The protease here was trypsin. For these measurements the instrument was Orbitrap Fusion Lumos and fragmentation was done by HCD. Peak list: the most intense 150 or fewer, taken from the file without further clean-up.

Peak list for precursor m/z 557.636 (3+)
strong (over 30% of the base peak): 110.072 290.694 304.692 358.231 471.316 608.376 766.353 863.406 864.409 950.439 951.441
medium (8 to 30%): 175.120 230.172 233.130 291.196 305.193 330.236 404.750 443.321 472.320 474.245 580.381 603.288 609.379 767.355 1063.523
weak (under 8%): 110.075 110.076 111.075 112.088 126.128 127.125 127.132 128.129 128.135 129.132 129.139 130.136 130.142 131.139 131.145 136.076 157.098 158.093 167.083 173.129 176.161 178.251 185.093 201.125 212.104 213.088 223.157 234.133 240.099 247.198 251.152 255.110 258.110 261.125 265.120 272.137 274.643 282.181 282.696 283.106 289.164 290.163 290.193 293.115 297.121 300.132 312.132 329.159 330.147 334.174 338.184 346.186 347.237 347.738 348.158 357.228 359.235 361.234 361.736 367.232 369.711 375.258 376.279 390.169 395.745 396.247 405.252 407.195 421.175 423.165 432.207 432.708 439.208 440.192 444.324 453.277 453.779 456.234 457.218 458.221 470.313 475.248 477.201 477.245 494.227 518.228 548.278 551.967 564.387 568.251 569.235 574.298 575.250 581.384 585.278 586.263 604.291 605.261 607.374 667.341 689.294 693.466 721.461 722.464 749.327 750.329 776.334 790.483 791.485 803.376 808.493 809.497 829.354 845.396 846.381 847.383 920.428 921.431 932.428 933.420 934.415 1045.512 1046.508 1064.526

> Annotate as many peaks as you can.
[(110.072, "imm. H"), (111.075, "imm. H iso1"), (112.088, "imm. R-NH3"), (126.128, "reporter ion"), (127.125, "reporter ion"), (127.132, "reporter ion"), (128.129, "reporter ion"), (128.135, "reporter ion"), (129.132, "reporter ion"), (129.139, "reporter ion"), (130.136, "reporter ion"), (130.142, "reporter ion"), (131.139, "reporter ion"), (131.145, "reporter ion"), (136.076, "imm. Y"), (157.098, "internal SP-CO"), (158.093, "y1-NH3"), (167.083, "internal SP-H2O"), (173.129, "internal IS-CO"), (175.120, "y1"), (185.093, "internal SP"), (201.125, "internal IS"), (223.157, "internal LH-CO"), (230.172, "cleaved tag"), (233.130, "internal PY-CO"), (234.133, "internal PY-CO iso1"), (240.099, "internal EQ-H2O"), (251.152, "internal LH"), (258.110, "internal EQ"), (261.125, "internal PY"), (265.120, "internal YE-CO"), (272.137, "y2-NH3"), (289.164, "y2"), (293.115, "internal YE"), (300.132, "internal QGN"), (304.692, "b3++"), (305.193, "b3++ iso1"), (329.159, "y3-NH3"), (330.147, "internal SPY-H2O"), (330.236, "a1"), (338.184, "internal HIS"), (346.186, "y3"), (348.158, "internal SPY"), (358.231, "b1"), (359.235, "b1 iso1"), (361.234, "b4++"), (361.736, "b4++ iso1"), (390.169, "internal PYE"), (395.745, "b5-H2O++"), (396.247, "b5-H2O++ iso1"), (404.750, "b5++"), (405.252, "b5++ iso1"), (421.175, "internal YEQ"), (432.207, "y7++"), (432.708, "y7++ iso1"), (443.321, "a2"), (444.324, "a2 iso1"), (453.277, "b6++"), (453.779, "b6++ iso1"), (456.234, "y4-H2O"), (457.218, "y4-NH3"), (458.221, "y4-NH3 iso1"), (471.316, "b2"), (472.320, "b2 iso1"), (474.245, "y4"), (475.248, "y4 iso1"), (477.201, "internal SPYE"), (518.228, "internal PYEQ"), (575.250, "internal PYEQG"), (580.381, "a3"), (581.384, "a3 iso1"), (585.278, "y5-H2O"), (586.263, "y5-NH3"), (603.288, "y5"), (604.291, "y5 iso1"), (608.376, "b3"), (609.379, "b3 iso1"), (689.294, "internal PYEQGN"), (693.466, "a4"), (721.461, "b4"), (722.464, "b4 iso1"), (749.327, "y6-NH3"), (750.329, "y6-NH3 iso1"), (766.353, "y6"), (767.355, "y6 iso1"), (790.483, "b5-H2O"), (791.485, "b5-H2O iso1"), (808.493, "b5"), (809.497, "b5 iso1"), (845.396, "y7-H2O"), (846.381, "y7-NH3"), (847.383, "y7-NH3 iso1"), (863.406, "y7"), (864.409, "y7 iso1"), (932.428, "y8-H2O"), (933.420, "y8-NH3"), (950.439, "y8"), (951.441, "y8 iso1"), (1045.512, "y9-H2O"), (1046.508, "y9-H2O iso1"), (1063.523, "y9"), (1064.526, "y9 iso1")]

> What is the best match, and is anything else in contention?
1) [+229.1629]-QLHISPYEQGNR	very high, 99%

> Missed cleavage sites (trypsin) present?
None.